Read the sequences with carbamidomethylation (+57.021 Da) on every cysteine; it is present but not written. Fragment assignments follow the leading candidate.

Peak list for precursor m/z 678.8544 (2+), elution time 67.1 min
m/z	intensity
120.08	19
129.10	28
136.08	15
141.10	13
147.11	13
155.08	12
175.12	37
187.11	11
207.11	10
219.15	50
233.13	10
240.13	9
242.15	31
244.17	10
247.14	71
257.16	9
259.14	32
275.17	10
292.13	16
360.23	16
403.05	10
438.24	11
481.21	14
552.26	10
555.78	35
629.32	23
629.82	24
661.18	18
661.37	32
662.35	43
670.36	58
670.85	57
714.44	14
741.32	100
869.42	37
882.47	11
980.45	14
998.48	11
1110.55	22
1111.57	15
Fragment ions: 741.32 [y6] | 247.14 [b2] | 219.15 [a2] | 869.42 [y7] | 555.78 [y9^2] | 242.15 [internal LQ] | 129.10 [y1-H2O] | 629.82 [y10^2 isotope] | 629.32 [y10^2] | 120.08 [imm F] | 360.23 [b3] | 136.08 [imm Y] | 980.45 [y8-NH3] | 481.21 [y4] | 147.11 [y1] | 187.11 [y2-NH3] | 257.16 [internal QK]
Proposed sequence: VFLQKPYNM(+31.99)GK (90%)
Monoisotopic mass: 1355.6908 Da
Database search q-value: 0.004
From protein: RNA polymerase-associated protein RTF1 (RTF1, P53064)
Location: 295-305
Protein's organism: Saccharomyces cerevisiae

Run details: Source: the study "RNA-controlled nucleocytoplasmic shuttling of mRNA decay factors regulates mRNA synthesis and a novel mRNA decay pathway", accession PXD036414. This sample is of Saccharomyces cerevisiae origin. Experimental condition: treatment: anti-FLAG pull-down (bait Xrn1-FLAG); extract: SDS-PAGE in-gel tryptic digest. The protein sample was treated with trypsin for digestion. Instrument used: Q Exactive. Fragmentation used: HCD.